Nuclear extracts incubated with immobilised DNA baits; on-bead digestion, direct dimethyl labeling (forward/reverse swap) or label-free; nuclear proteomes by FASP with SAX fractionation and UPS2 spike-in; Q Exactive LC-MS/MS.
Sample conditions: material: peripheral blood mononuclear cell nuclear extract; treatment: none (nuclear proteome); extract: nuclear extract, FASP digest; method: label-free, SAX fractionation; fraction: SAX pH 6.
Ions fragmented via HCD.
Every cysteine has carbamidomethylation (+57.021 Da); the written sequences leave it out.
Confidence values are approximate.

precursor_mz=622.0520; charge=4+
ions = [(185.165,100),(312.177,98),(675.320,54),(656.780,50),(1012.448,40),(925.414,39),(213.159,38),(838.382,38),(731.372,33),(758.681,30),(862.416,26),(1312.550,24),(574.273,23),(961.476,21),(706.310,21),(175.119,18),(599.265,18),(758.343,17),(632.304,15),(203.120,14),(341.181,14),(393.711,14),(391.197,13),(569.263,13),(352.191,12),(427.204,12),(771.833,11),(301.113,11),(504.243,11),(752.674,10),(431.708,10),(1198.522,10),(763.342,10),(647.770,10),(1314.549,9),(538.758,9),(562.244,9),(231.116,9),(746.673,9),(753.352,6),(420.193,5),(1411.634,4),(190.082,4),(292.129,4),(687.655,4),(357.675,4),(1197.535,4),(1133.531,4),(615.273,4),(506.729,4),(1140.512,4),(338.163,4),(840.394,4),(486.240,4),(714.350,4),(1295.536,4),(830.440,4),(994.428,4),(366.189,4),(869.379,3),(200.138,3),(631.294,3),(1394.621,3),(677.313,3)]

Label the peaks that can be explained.
y1 +R 175.119, y2 +H 312.177, y3 +D 427.204, y4 +F 574.273, y5 +T 675.320, y5++ 338.163, y6 +Y 838.382, y7 +S 925.414, y8 +S 1012.448, y8++ 506.729, y9 +Q 1140.512, y10 +G 1197.535, y10++ 599.265, y11 +N[Deamidated] 1312.550, y11++ 656.780, y12 +V 1411.634, y12++ 706.310, y13++ +M 771.833, y17+++ 687.655, y19+++ +PD 758.343, b2 +VL 213.159, y8-H2O 994.428, y9-NH3++ 562.244, y11-NH3 1295.536, y11-H2O++ 647.770, a2 185.165, internal-VM-CO 203.120, internal-VM 231.116, internal-YQ 292.129, internal-N[Deamidated]GQ 301.113, internal-PDK 341.181, internal-YQV 391.197, internal-PDKY 504.243, internal-PDKYQ 632.304, internal-PDKYQV 731.372, y19+++ 13C 758.681

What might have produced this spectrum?
VLPDKYQVMVN[Deamidated]GQSSYTFDHR, very high, 99%

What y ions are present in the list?
y1, y2, y3, y4, y5, y6, y7, y8, y9, y10, y11, y12, y13, y17 and y19.